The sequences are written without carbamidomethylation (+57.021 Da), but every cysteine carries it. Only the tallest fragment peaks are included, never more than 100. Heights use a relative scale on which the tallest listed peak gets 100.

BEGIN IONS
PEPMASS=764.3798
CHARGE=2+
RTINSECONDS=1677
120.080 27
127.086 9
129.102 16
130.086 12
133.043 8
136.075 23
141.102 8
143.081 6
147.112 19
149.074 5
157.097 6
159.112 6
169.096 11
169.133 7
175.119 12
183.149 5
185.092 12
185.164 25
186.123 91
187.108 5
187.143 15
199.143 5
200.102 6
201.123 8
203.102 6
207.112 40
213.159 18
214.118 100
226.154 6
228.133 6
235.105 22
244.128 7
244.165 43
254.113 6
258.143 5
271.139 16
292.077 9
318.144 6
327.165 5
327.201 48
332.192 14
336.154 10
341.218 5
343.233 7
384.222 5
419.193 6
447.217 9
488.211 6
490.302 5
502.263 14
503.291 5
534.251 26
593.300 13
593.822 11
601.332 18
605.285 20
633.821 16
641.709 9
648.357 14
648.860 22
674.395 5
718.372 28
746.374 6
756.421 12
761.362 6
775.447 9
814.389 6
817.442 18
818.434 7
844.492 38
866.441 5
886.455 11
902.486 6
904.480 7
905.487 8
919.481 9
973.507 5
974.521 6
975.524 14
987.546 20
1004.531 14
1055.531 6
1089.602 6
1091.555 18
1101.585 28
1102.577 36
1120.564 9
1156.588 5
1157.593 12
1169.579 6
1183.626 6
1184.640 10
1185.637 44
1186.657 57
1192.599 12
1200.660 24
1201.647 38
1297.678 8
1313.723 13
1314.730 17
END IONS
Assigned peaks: 120.080: imm(F), 129.102: y1-H2O+, 130.086: y1-NH3+, 133.043: imm(C(cam)), 147.112: y1+, 207.112: a2+, 226.154: y2-H2O+, 235.105: b2+, 244.165: y2+, 318.144: b3-H2O+, 336.154: b3+, 343.233: y3+, 419.193: b4-H2O+, 490.302: y4+, 844.492: y8+, 1004.531: y9+, 1091.555: y10+, 1192.599: y11+
Peptide call: SFTTSCPVSAFVPK
Estimated confidence: almost certain
Modified residues: only the fixed ones
Chemical formula: C69H106N16O21S
Calculated monoisotopic mass: 1526.7439 Da
Intensity explained: 20%
Cleavages seen: 9 of 13
Species: Canis lupus
Measured neutral mass: 1526.745 Da

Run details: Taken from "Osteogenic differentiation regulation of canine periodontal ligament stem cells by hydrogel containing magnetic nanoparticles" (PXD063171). The sample is from Canis lupus lupus. The sample: material: periodontal ligament stem cells. The proteins underwent trypsin digestion. Measurements were performed with Q Exactive as the instrument.